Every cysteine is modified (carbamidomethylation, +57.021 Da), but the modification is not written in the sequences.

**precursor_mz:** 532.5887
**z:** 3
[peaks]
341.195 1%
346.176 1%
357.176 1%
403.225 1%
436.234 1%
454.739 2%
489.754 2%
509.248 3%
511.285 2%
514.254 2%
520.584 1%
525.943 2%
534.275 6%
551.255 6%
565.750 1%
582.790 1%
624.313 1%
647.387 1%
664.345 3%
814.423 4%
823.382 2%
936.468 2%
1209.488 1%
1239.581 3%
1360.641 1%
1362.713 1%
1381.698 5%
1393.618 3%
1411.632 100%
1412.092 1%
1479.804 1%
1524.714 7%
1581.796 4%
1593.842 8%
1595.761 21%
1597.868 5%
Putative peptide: ALGDFDYK(+86.04)CVHGK
Conf.: 40%
Neutral mass: 1594.744 Da
Annotated peaks:
mz,ion
341.195,y3
814.423,y6
1239.581,y9
1411.632,y11
1524.714,y12
357.176,b4
1393.618,y11-H2O
1595.761,precursor

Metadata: organism=Mus musculus. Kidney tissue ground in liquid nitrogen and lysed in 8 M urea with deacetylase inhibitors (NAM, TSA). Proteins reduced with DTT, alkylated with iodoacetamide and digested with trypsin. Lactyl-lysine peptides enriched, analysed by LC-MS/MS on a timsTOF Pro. Sample details: material: kidney. The proteins underwent trypsin digestion. MS used: timsTOF Pro. Fragment peaks have been charge-reduced to 1+ wherever their charge could be determined.